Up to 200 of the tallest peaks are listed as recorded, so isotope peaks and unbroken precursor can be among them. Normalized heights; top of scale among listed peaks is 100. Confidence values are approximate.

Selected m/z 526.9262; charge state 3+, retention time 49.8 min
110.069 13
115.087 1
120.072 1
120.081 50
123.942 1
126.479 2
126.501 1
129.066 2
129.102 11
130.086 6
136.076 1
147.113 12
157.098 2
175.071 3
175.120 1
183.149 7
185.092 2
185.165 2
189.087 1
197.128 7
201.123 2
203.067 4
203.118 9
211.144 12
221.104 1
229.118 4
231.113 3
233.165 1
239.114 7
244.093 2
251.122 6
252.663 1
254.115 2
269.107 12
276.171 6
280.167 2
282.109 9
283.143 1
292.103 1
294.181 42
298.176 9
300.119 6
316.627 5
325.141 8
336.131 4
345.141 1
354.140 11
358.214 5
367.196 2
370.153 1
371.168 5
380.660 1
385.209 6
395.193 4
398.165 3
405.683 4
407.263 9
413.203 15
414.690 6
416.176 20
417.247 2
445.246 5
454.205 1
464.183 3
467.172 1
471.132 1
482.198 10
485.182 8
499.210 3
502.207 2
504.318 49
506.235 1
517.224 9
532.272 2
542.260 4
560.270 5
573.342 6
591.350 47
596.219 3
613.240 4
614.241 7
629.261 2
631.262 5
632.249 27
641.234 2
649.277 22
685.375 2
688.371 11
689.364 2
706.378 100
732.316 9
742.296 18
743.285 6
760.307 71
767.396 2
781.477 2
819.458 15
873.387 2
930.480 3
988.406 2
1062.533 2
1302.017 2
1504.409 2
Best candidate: FMHTDQIDSPLFK
Est. probability: 0.99
Calculated mass: 1577.7548 Da | Error: +1.2 ppm | Bond coverage: 10 of 12 | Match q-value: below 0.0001 | Protein: ubiquitinyl hydrolase 1 (SMACR_08750, A0A8S9A009) | Position in protein: 940-952 | Organism: Sordaria macrospora | Stretches of unproven order: F1-H3
Explained peaks: 110.069 = imm H, 120.081 = imm F, 129.102 = y1-H2O+, 130.086 = y1-NH3+, 147.113 = y1+, 157.098 = int. SP-CO, 175.071 = int. DS-CO, 183.149 = int. PL-CO, 185.092 = int. SP, 201.123 = int. ID-CO, 203.067 = int. DS, 211.144 = int. PL, 221.104 = int. HT-H2O, 229.118 = int. ID, 239.114 = int. HT, 244.093 = int. DQ, 251.122 = a2+, 252.663 = y4++, 269.107 = int. MH, 276.171 = y2-H2O+, 280.167 = int. SPL-H2O, 282.109 = int. DSP-H2O, 294.181 = y2+, 298.176 = int. SPL, 300.119 = int. DSP, 316.627 = b5++, 336.131 = int. HTD-H2O, 345.141 = int. TDQ, 354.140 = int. HTD, 358.214 = int. PLF, 370.153 = int. MHT, 380.660 = b6++, 398.165 = b3-H2O+, 407.263 = y3+, 413.203 = int. IDSP, 416.176 = b3+, 445.246 = int. SPLF, 482.198 = int. HTDQ, 485.182 = int. MHTD, 499.210 = b4-H2O+, 504.318 = y4+, 517.224 = b4+, 573.342 = y5-H2O+, 591.350 = y5+, 614.241 = b5-H2O+, 632.249 = b5+, 688.371 = y6-H2O+, 706.378 = y6+, 732.316 = a6+, 742.296 = b6-H2O+, 743.285 = b6-NH3+, 760.307 = b6+, 819.458 = y7+, 873.387 = b7+, 930.480 = y8-NH3+, 988.406 = b8+, 1062.533 = y9+

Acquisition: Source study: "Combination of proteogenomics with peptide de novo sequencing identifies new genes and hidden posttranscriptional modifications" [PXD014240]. The sample comes from Sordaria macrospora. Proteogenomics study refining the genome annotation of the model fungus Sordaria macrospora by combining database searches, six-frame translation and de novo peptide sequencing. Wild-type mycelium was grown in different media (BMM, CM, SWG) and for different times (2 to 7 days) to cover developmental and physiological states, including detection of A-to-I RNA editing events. Sample details: strain: R19027 (wild type); genotype: wild type; genome: PRJNA391581; material: mycelium; time: 7 days; medium: BMM liquid medium; method: trypsin digestion, pH 8. Cleavage enzyme: trypsin.